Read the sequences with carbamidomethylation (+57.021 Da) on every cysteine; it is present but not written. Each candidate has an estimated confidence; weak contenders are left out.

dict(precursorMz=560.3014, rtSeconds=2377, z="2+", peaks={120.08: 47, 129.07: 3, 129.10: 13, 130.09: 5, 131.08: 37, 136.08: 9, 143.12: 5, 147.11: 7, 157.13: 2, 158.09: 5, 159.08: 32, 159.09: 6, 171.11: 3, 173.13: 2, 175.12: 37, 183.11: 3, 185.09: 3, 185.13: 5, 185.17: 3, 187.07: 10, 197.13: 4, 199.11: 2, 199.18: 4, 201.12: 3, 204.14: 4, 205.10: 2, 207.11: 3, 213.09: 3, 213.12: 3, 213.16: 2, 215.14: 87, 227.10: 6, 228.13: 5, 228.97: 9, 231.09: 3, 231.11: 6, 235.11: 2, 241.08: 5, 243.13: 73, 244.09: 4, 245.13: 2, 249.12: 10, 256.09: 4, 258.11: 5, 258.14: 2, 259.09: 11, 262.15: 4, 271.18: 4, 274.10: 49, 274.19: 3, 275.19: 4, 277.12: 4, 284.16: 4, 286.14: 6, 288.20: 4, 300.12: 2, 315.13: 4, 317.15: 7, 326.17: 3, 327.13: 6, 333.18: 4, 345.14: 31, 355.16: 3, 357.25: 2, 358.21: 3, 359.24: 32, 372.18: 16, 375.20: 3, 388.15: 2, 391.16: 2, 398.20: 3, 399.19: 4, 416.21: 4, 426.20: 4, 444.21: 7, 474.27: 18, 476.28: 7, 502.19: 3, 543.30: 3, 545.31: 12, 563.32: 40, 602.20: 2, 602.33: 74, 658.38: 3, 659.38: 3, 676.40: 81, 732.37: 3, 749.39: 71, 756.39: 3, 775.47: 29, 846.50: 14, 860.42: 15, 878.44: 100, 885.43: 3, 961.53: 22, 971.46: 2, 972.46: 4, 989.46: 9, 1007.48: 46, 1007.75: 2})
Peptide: SADAVISTLSR
Reliability: confident
Mods: none
Chemical formula: C46H82N14O18
Share of listed intensity explained: 34%
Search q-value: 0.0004
Fragment assignments: a2 at 131.08, y1-NH3 at 158.09, b2 at 159.08, y1 at 175.12, y2-NH3 at 245.13, b3-H2O at 256.09, ADA internal at 258.11, y2 at 262.15, b3 at 274.10, DAV internal at 286.14, a4 at 317.15, b4-H2O at 327.13, b4 at 345.14, y3-NH3 at 358.21, a5 at 416.21, b5-H2O at 426.20, b5 at 444.21, y4 at 476.28, y5-H2O at 545.31, y5 at 563.32, y6 at 676.40, y7 at 775.47, y8 at 846.50, y9 at 961.53

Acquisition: Experimental condition: organism: Metallosphaera javensis; material: whole cells; treatment: none (host monoculture). Digestion of the proteins employed trypsin. Data were collected with HCD fragmentation on Orbitrap Exploris 480.